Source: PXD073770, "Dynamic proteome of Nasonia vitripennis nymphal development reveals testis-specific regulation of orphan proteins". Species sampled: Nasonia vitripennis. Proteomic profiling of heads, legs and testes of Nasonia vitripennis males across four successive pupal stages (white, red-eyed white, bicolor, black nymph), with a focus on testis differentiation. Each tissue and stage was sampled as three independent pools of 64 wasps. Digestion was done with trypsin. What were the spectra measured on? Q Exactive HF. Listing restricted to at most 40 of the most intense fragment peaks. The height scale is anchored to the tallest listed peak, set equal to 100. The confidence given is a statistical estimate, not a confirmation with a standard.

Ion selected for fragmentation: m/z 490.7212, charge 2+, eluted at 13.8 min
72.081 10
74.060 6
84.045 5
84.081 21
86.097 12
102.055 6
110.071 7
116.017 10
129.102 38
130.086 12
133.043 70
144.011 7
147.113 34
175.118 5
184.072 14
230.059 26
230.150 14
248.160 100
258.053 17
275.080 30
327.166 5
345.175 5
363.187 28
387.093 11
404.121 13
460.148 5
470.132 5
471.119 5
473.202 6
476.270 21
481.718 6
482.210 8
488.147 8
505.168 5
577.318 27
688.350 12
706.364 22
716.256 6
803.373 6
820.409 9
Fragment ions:
| m/z | ion |
|---|---|
| 74.060 | imm. T |
| 84.045 | imm. E-H2O |
| 84.081 | imm. K-NH3 |
| 86.097 | imm. L/I |
| 102.055 | imm. E |
| 129.102 | y(1)-H2O |
| 130.086 | y(1)-NH3 |
| 133.043 | a(1) |
| 147.113 | y(1) |
| 230.150 | y(2)-H2O |
| 248.160 | y(2) |
| 258.053 | b(2)-NH3 |
| 275.080 | b(2) |
| 345.175 | y(3)-H2O |
| 363.187 | y(3) |
| 387.093 | b(3)-NH3 |
| 404.121 | b(3) |
| 476.270 | y(4) |
| 481.718 | precursor-H2O^2+ |
| 482.210 | precursor-NH3^2+ |
| 488.147 | b(4)-NH3 |
| 505.168 | b(4) |
| 577.318 | y(5) |
| 688.350 | y(6)-H2O |
| 706.364 | y(6) |
| 716.256 | b(6)-NH3 |
| 803.373 | y(7)-NH3 |
| 820.409 | y(7) |
Suggested sequence: C[Carbamidomethyl]NETLDTK
ID confidence: near certain, 99%
Other candidates: n/a
Molecular formula: C38H65N11O17S
Theoretical neutral mass: 979.4281 Da
Share of listed intensity explained: 84%
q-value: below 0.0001
Measured neutral mass: 979.428 Da
Order taken from the database: none